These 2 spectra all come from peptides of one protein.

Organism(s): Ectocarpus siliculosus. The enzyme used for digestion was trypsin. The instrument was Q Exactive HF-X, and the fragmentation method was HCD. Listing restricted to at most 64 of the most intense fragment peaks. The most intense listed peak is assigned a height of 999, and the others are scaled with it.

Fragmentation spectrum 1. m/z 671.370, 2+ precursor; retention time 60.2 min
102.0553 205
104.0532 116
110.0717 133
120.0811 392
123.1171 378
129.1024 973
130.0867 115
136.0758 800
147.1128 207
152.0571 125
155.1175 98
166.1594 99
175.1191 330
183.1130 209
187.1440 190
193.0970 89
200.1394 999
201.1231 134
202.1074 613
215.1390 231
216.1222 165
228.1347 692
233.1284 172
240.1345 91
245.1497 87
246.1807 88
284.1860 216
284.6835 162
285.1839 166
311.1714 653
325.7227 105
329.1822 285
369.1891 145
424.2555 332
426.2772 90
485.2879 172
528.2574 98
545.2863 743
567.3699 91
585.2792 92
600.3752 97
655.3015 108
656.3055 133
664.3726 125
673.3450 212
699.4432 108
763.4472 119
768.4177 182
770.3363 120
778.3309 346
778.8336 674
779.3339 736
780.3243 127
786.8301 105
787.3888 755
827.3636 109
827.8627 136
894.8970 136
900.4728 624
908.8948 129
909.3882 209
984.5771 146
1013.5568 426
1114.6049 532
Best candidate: NLTLLNQPC(+57.02)IR
Reliability: very strong
Fragment matches:
mz,ion
200.1394,a2
787.3888,y6
545.2863,y4
228.1347,b2
311.1714,b3-H2O
900.4728,y7
1114.6049,y9
1013.5568,y8
424.2555,b4-H2O
175.1191,y1
329.1822,b3
673.3450,y5
528.2574,y4-NH3

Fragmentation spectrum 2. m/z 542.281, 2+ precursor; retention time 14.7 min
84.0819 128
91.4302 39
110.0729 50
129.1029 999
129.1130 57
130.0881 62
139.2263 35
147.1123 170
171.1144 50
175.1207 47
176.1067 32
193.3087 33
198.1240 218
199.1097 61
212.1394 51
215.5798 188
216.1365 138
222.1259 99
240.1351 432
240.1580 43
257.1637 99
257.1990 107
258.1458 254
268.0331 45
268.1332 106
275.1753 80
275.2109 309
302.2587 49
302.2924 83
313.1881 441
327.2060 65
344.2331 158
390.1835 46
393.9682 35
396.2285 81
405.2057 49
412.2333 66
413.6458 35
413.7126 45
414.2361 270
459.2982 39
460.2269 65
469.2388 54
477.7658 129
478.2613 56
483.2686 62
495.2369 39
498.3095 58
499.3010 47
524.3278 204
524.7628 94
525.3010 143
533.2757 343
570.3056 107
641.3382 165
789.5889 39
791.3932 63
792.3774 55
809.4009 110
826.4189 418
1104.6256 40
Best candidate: EKGQASAHQK
Reliability: very strong
Fragment matches:
mz,ion
129.1029,y1-H2O
240.1351,b2-H2O
826.4189,y8
533.2757,parent-H2O²⁺
258.1458,b2
147.1123,y1
641.3382,y6
477.7658,y9²⁺
84.0819,Imm-K-NH3
809.4009,b8
570.3056,y5
257.1637,y2-H2O
275.1753,y2
412.2333,y3
460.2269,b9-H2O²⁺
791.3932,b8-H2O
483.2686,y4
130.0881,y1-NH3
792.3774,b8-NH3
469.2388,y9-NH3²⁺
110.0729,Imm-H
405.2057,b8²⁺
413.7126,y8²⁺

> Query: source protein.
Multifunctional fusion protein (tsf, D1J791).

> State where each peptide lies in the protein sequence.
EKGQASAHQK (43-52), NLTLLNQPCIR (156-166).

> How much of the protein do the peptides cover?
Of the 199 residues in the protein, the peptides cover 21, or 11%.